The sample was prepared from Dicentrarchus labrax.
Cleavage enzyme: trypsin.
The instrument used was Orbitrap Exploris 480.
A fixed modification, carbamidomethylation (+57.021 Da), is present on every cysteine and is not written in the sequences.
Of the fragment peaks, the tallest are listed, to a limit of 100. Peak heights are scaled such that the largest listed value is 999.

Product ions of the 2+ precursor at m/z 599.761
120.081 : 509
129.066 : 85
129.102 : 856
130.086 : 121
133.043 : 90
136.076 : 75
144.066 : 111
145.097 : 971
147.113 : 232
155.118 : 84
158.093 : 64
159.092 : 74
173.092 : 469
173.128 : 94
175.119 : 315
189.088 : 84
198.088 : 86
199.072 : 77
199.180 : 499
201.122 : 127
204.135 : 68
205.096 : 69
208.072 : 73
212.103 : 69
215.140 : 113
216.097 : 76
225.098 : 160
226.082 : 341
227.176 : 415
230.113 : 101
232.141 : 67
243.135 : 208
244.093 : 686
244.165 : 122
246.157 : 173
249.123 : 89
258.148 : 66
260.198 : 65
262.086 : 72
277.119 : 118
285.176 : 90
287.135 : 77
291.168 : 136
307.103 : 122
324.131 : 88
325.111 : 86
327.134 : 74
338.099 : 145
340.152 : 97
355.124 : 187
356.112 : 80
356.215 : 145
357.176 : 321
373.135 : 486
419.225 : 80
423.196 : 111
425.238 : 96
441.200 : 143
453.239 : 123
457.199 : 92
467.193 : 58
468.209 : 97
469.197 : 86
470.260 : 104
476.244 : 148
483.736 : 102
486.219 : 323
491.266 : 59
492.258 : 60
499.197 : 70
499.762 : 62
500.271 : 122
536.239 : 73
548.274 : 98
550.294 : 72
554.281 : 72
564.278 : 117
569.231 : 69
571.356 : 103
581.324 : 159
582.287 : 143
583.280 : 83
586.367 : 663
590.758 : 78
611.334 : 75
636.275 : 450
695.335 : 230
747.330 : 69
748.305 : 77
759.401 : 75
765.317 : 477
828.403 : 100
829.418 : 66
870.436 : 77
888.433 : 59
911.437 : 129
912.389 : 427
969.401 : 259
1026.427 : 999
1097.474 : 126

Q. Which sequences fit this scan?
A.
1. TAGGFECTQ(+0.98)AR, 0.98

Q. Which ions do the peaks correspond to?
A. 1026.427 y9, 145.097 a2, 120.081 imm F, 765.317 y6, 173.092 b2, 636.275 y5, 912.389 y7, 175.119 y1, 969.401 y8, 246.157 y2, 476.244 y4, 1097.474 y10, 230.113 b3, 133.043 imm C(cam), 590.758 parent-18^2, 287.135 b4, 748.305 y6-17, 212.103 b3-18, 158.093 y1-17